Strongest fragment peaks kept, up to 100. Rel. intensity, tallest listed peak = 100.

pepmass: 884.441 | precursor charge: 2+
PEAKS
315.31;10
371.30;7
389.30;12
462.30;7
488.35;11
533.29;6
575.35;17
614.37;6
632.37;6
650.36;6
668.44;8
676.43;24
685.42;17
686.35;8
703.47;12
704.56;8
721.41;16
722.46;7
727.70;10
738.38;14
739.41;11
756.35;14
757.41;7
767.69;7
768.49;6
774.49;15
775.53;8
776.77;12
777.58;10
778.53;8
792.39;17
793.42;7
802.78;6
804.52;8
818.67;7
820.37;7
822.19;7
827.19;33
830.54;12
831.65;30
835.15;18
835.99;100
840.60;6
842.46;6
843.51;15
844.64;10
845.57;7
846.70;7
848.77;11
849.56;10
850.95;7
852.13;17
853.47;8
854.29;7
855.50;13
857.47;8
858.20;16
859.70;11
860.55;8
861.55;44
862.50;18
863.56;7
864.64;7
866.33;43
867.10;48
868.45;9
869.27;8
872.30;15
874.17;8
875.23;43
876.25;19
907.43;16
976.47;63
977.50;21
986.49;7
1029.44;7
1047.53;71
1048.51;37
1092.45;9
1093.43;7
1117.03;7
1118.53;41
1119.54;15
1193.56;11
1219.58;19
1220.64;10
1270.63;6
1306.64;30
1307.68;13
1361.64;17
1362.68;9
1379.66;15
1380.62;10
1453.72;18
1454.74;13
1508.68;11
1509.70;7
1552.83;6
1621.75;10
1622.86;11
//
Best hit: SQVFSTAADGQTSVEIK
Assignment confidence: 99%
PTMs: none; Elemental formula: C75H122N20O29; Bond coverage: 15 of 16; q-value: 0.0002; Order taken from the database: S1-Q2
Assignments: b3 (315.31), y3-H2O (371.30), y3 (389.30), b4 (462.30), y4 (488.35), y5 (575.35), b6-H2O (632.37), b6 (650.36), y6 (676.43), b7 (721.41), b7+i (722.46), b8 (792.39), b8+i (793.42), y7 (804.52), y8 (861.55), y8+i (862.50), prec-H2O²⁺ (875.23), b9 (907.43), y9 (976.47), y9+i (977.50), y10-H2O (1029.44), y10 (1047.53), y10+i (1048.51), b11 (1092.45), b11+i (1093.43), y11 (1118.53), y11+i (1119.54), b12 (1193.56), y12 (1219.58), y12+i (1220.64), y13 (1306.64), y13+i (1307.68), b14-H2O (1361.64), b14-H2O+i (1362.68), b14 (1379.66), b14+i (1380.62), y14 (1453.72), y14+i (1454.74), b15 (1508.68), b15+i (1509.70), y15 (1552.83), b16 (1621.75), b16+i (1622.86)

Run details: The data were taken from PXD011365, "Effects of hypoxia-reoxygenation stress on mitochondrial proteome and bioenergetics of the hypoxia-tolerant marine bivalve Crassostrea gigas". Material from Magallana gigas was analysed. Proteins were subjected to digestion with trypsin. Fragment m/z values are accurate only to about 0.5.